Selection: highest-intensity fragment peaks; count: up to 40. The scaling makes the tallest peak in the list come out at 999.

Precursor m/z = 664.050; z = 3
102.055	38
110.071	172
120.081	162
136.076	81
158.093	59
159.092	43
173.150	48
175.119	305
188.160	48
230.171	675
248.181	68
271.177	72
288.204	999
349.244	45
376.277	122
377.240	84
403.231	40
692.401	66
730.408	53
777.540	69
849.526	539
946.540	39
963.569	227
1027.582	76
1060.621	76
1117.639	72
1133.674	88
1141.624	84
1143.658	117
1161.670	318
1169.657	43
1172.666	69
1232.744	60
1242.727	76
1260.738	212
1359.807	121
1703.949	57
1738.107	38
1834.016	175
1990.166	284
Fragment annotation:
102.055	immonium E
120.081	immonium F
158.093	y1-NH3
175.119	y1
230.171	whole tag
271.177	y2-NH3
288.204	y2
349.244	a1
377.240	b1
403.231	y3
730.408	y6
849.526	b3
946.540	b4-NH3
963.569	b4
1027.582	y9
1060.621	b5
1133.674	a6
1141.624	y10
1143.658	b6-H2O
1161.670	b6
1232.744	a7
1242.727	b7-H2O
1260.738	b7
1359.807	b8
Leading candidate: [TMT6plex]-FK[TMT6plex]DNPTVVVEDLR (very strong)
Elemental formula: C84[13C]8H150N20[15N]2O26; Calculated monoisotopic mass: 1989.1301 Da; Bond coverage: 10 of 12; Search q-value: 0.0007; Taxon: Homo sapiens; Observed mass: 1989.128 Da

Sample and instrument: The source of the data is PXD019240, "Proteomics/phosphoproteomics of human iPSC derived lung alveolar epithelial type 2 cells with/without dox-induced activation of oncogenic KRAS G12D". Organism of origin: Homo sapiens. Sample conditions: strain: iPSC line with NKX2-1 GFP and SFTPC tdTomato reporters; material: iPSC-derived alveolar epithelial type 2 cells; genotype: doxycycline-inducible KRAS G12D in AAVS1; extract: whole proteome; tmt mix: doxycycline vs vehicle. Digested with trypsin. These spectra were measured on Q Exactive HF-X. Processing: isotope clusters collapsed and converted to charge 1; other peaks left as measured.